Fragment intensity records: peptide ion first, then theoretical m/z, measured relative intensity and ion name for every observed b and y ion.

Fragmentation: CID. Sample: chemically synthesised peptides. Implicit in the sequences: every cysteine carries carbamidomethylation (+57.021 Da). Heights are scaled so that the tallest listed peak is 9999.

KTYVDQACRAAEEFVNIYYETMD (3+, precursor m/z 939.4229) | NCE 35
265.0853[52] <y_2>
366.1329[332] <y_3>
368.1872[19] <b_6++>
393.2133[21] <b_3>
403.7058[1] <b_7++>
492.2816[43] <b_4>
495.1755[266] <y_4>
561.7717[88] <b_9++>
597.2902[99] <b_10++>
607.3086[168] <b_5>
632.8088[375] <b_11++>
658.2389[668] <y_5>
697.3301[832] <b_12++>
735.3672[83] <b_6>
761.8514[875] <b_13++>
806.4043[173] <b_7>
821.3022[1970] <y_6>
835.3856[1771] <b_14++>
884.9198[5009] <b_15++>
966.4349[86] <b_8>
998.4833[9999] <b_17++>
1005.9323[80] <y_16++>
1041.4508[123] <y_17++>
1048.4292[759] <y_8>
1080.0149[6791] <b_18++>
1105.4801[258] <y_18++>
1122.5360[101] <b_9>
1147.4976[343] <y_9>
1161.5466[3967] <b_19++>
1162.9935[2015] <y_19++>
1193.5731[64] <b_10>
1212.5277[109] <y_20++>
1226.0679[4782] <b_20++>
1264.6102[59] <b_11>
1276.5918[5297] <b_21++>
1294.5660[281] <y_10>
1344.5833[31] <y_22++>
1393.6528[33] <b_12>
1423.6086[128] <y_11>
1522.6954[19] <b_13>
1552.6512[84] <y_12>
1623.6884[17] <y_13>
1669.7639[4] <b_14>
1694.7255[12] <y_14>
1768.8323[9] <b_15>

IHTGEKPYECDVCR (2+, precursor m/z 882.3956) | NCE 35
251.1503[278] <b_2>
335.1496[79] <y_2>
352.1979[543] <b_3>
409.2194[256] <b_4>
434.2180[1683] <y_3>
501.1944[177] <y_7++>
528.2615[128] <b_9++>
538.2620[1853] <b_5>
549.2449[334] <y_4>
613.7682[319] <y_9++>
666.3569[1337] <b_6>
678.2896[414] <y_10++>
706.8003[345] <y_11++>
709.2756[1265] <y_5>
757.3242[2566] <y_12++>
763.4097[77] <b_7>
795.3398[172] <b_13++>
825.8536[942] <y_13++>
838.3182[3545] <y_6>
926.4730[399] <b_8>
1001.3815[309] <y_7>
1055.5156[498] <b_9>
1098.4343[9999] <y_8>
1215.5463[283] <b_10>
1226.5293[2010] <y_9>
1330.5732[1406] <b_11>
1412.5933[1311] <y_11>
1429.6416[331] <b_12>
1513.6410[1221] <y_12>

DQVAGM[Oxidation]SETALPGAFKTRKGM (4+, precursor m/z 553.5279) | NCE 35
168.0910[8] <y_3++>
198.1127[37] <y_5+++>
207.0798[2] <y_2>
244.0928[3737] <b_2>
246.1416[40] <y_4++>
296.6654[13] <y_5++>
313.5128[22] <y_8+++>
332.5200[4] <y_9+++>
335.1747[39] <y_3>
343.1612[2146] <b_3>
364.8709[534] <y_10+++>
414.1983[959] <b_4>
426.2447[177] <y_12+++>
459.9272[2507] <y_13+++>
471.2198[300] <b_5>
491.2759[147] <y_4>
498.2764[256] <y_9++>
502.9414[249] <y_14+++>
531.9521[1135] <y_15+++>
546.8028[1808] <y_10++>
580.9639[274] <y_16+++>
592.3235[111] <y_5>
603.3448[1399] <y_11++>
618.2552[9999] <b_6>
626.3123[412] <b_18+++>
638.8633[2422] <y_12++>
669.0106[190] <b_19+++>
689.3872[6166] <y_13++>
699.3591[178] <y_20+++>
705.2872[347] <b_7>
720.4185[76] <y_6>
753.9085[758] <y_14++>
797.4245[1278] <y_15++>
810.3903[31] <b_16++>
834.3298[382] <b_8>
867.4869[37] <y_7>
899.4529[143] <y_17++>
935.3775[80] <b_9>
938.5240[59] <y_8>
995.5455[10] <y_9>
1003.0122[2] <b_19++>
1006.4146[381] <b_10>
1031.5229[2] <b_20++>
1119.4987[36] <b_11>

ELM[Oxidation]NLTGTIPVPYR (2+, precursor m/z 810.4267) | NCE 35
243.1339[14] <b_2>
338.1823[47] <y_2>
390.1693[82] <b_3>
423.2476[22] <y_7++>
435.2350[5180] <y_3>
502.2822[17] <y_9++>
504.2122[63] <b_4>
534.3035[167] <y_4>
617.2963[865] <b_5>
631.3562[9999] <y_5>
689.3634[331] <y_12++>
718.3440[568] <b_6>
744.4403[1473] <y_6>
745.9054[491] <y_13++>
775.3655[130] <b_7>
845.4880[436] <y_7>
876.4131[428] <b_8>
902.5094[2109] <y_8>
989.4972[2058] <b_9>
1003.5571[3042] <y_9>
1086.5499[59] <b_10>
1116.6411[182] <y_10>
1185.6184[1815] <b_11>
1230.6841[310] <y_11>
1282.6711[18] <b_12>
1377.7195[29] <y_12>
1445.7345[98] <b_13>
1490.8036[10] <y_13>

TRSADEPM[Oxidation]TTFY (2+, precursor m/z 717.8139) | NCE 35
258.1561[223] <b_2>
329.1496[2895] <y_2>
345.1881[116] <b_3>
416.2252[222] <b_4>
430.1973[572] <y_3>
452.6951[103] <b_8++>
503.2189[133] <b_9++>
531.2449[1948] <y_4>
531.2521[1948] <b_5>
553.7428[1820] <b_10++>
627.2770[9999] <b_11++>
660.2947[4223] <b_6>
667.2901[59] <y_11++>
678.2803[580] <y_5>
757.3475[241] <b_7>
775.3331[3635] <y_6>
904.3757[1606] <y_7>
904.3829[1606] <b_8>
1005.4306[1222] <b_9>
1019.4026[96] <y_8>
1090.4397[128] <y_9>
1106.4783[3791] <b_10>
1177.4718[330] <y_10>
1253.5466[384] <b_11>

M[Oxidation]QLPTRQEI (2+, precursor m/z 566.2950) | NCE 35
261.1445[258] <y_2>
273.1557[16] <y_4++>
276.1013[2009] <b_2>
372.1971[622] <b_6++>
372.2060[622] <y_6++>
389.1853[6220] <b_3>
389.2031[6220] <y_3>
428.7480[266] <y_7++>
436.2263[354] <b_7++>
500.7477[5053] <b_8++>
545.3042[911] <y_4>
587.2858[135] <b_5>
646.3519[162] <y_5>
743.3868[9999] <b_6>
743.4046[9999] <y_6>
856.4887[1881] <y_7>
871.4454[802] <b_7>
984.5472[57] <y_8>
1000.4880[181] <b_8>

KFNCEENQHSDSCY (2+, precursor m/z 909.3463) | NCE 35
276.1707[271] <b_2>
342.1118[1528] <y_2>
390.2136[267] <b_3>
429.1439[1158] <y_3>
461.6898[39] <b_7++>
505.6852[156] <y_8++>
544.1708[398] <y_4>
550.2442[198] <b_4>
570.2065[193] <y_9++>
594.2485[1199] <b_9++>
631.2028[1589] <y_5>
634.7278[39] <y_10++>
637.7646[1867] <b_10++>
679.2868[1178] <b_5>
695.2780[5873] <b_11++>
714.7432[248] <y_11++>
738.7941[4165] <b_12++>
768.2617[8559] <y_6>
771.7646[261] <y_12++>
808.3294[3037] <b_6>
818.8094[6957] <b_13++>
845.2988[2252] <y_13++>
896.3203[656] <y_7>
922.3723[1131] <b_7>
1010.3632[3452] <y_8>
1050.4309[5571] <b_8>
1139.4059[2168] <y_9>
1187.4899[9999] <b_9>
1268.4484[1468] <y_10>
1274.5219[2412] <b_10>
1389.5488[3518] <b_11>
1428.4791[1286] <y_11>
1476.5808[1233] <b_12>
1542.5220[1927] <y_12>
1636.6115[58] <b_13>
1689.5905[1077] <y_13>

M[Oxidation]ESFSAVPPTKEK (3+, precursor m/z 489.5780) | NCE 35
147.1128[54] <y_1>
276.1554[50] <y_2>
277.0853[318] <b_2>
301.6790[65] <y_5++>
350.2054[9999] <y_6++>
364.1173[132] <b_3>
399.7396[735] <y_7++>
404.2504[75] <y_3>
435.2582[263] <y_8++>
478.7742[532] <y_9++>
505.2980[61] <y_4>
511.1857[50] <b_4>
552.3084[274] <y_10++>
595.8244[2888] <y_11++>
596.2894[2888] <b_11++>
598.2177[62] <b_5>
602.3508[1001] <y_5>
660.3457[576] <y_12++>
660.8107[576] <b_12++>
669.2549[2394] <b_6>
699.4036[4375] <y_6>
768.3232[1285] <b_7>
798.4720[247] <y_7>
869.5091[15] <y_8>